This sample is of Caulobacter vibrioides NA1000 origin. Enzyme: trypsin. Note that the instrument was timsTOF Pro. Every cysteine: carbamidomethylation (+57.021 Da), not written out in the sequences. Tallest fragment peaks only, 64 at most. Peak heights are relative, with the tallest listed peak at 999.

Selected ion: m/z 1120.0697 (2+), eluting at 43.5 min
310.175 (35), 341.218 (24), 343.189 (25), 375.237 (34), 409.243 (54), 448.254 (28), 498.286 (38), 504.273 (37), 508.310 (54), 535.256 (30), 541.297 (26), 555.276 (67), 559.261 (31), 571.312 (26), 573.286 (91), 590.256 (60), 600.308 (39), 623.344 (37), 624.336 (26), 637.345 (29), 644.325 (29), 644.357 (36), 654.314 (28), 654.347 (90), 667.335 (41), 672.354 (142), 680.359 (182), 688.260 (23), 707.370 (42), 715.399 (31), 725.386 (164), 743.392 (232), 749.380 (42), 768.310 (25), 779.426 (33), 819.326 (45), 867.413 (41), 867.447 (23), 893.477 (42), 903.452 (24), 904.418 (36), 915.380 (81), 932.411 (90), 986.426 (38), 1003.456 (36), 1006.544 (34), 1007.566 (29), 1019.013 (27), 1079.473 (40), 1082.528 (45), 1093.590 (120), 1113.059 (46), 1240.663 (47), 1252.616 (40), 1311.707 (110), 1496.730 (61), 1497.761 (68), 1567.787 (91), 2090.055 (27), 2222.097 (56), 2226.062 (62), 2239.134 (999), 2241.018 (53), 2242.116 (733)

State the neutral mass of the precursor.
That works out to 2238.125 Da: (m/z − 1.00728) × 2.

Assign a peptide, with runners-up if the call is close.
TTLAGEVAPFGLSQAEYELSR
Confidence: 99%

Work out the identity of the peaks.
743.392 is b8, 725.386 is b8-18, 672.354 is b7, 573.286 is b6, 1567.787 is y14, 654.347 is b7-18, 555.276 is b6-18, 1496.730 is y13, 1082.528 is y9, 667.335 is y5, 867.413 is y7, 1252.616 is y11, 504.273 is y4, 644.357 is a7, 375.237 is y3, 715.399 is a8, 1019.013 is y19^2